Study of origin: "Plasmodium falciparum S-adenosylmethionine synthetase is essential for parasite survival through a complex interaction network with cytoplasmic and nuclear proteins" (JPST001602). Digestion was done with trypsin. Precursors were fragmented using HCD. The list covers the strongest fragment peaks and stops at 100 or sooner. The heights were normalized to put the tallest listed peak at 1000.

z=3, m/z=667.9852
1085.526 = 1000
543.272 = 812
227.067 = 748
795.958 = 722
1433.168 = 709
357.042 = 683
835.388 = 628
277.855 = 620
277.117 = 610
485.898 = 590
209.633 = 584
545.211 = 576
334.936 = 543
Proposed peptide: EDTEETLVHLMEEALDK (60%)
Fragment matches: y9 1085.526 | y9++ 543.272 | b2-H2O 227.067 | y7 835.388